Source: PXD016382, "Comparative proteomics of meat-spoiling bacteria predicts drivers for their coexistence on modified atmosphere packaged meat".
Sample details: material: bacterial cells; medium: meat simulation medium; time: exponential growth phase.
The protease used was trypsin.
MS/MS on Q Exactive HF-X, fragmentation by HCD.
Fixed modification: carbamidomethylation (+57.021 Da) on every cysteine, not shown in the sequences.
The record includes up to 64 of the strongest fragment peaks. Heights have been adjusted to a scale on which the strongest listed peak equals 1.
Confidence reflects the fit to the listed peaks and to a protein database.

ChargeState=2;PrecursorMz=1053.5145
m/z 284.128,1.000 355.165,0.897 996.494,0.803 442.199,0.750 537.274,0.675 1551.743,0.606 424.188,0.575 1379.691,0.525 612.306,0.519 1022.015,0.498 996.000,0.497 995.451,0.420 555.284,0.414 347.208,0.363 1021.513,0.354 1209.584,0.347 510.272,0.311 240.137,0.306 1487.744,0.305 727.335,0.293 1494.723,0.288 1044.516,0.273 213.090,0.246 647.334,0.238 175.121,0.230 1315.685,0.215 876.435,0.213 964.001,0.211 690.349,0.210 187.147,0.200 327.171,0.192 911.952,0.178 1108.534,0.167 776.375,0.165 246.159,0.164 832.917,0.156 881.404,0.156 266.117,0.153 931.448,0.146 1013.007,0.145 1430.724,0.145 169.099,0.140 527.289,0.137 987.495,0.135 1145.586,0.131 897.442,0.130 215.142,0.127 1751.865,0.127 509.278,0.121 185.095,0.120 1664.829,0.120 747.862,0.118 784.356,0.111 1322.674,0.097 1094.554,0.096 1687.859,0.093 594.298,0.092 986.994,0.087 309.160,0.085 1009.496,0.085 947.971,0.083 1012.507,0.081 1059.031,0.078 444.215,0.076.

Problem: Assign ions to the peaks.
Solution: 175.121 [y1] | 246.159 [y2] | 347.208 [y3] | 510.272 [y4] | 647.334 [y5] | 881.404 [y7] | 995.451 [y8] | 1108.534 [y9] | 1209.584 [y10] | 1322.674 [y11] | 1379.691 [y12] | 690.349 [y12 2+] | 1494.723 [y13] | 747.862 [y13 2+] | 1551.743 [y14] | 776.375 [y14 2+] | 1664.829 [y15] | 832.917 [y15 2+] | 1751.865 [y16] | 876.435 [y16 2+] | 911.952 [y17 2+] | 996.000 [y19 2+] | 213.090 [b2] | 284.128 [b3] | 355.165 [b4] | 442.199 [b5] | 555.284 [b6] | 612.306 [b7] | 727.335 [b8] | 784.356 [b9] | 897.442 [b10] | 931.448 [y8-CH4SO] | 1145.586 [y10-CH4SO] | 1315.685 [y12-CH4SO] | 1430.724 [y13-CH4SO] | 1487.744 [y14-CH4SO] | 1687.859 [y16-CH4SO] | 964.001 [y19-CH4SO 2+] | 986.994 [y19-H2O 2+] | 987.495 [y19-NH3 2+] | 266.117 [b3-H2O] | 424.188 [b5-H2O] | 537.274 [b6-H2O] | 594.298 [b7-H2O] | 1094.554 [b12-NH3] | 185.095 [a2] | 327.171 [a4] | 527.289 [a6] | 1021.513 [precursor-CH4SO 2+] | 1044.516 [precursor-H2O 2+] | 169.099 [int(PA)] | 187.147 [int(LT-CO)] | 215.142 [int(LT)] | 240.137 [int(PAA)] | 996.494 [y19 2+ iso1] | 1022.015 [precursor-CH4SO 2+ iso1]

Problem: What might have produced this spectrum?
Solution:
* DPAASLGN[+0.9840]GLTINSM[+15.9949]HYTAR 99%

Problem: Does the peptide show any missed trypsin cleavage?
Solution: No missed cleavages.

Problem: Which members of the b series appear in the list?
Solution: b2, b3, b4, b5, b6, b7, b8, b9 and b10.

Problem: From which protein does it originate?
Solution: Arginine deiminase (arcA, A0AAW9JM70, Carnobacterium maltaromaticum), residues 161 to 180.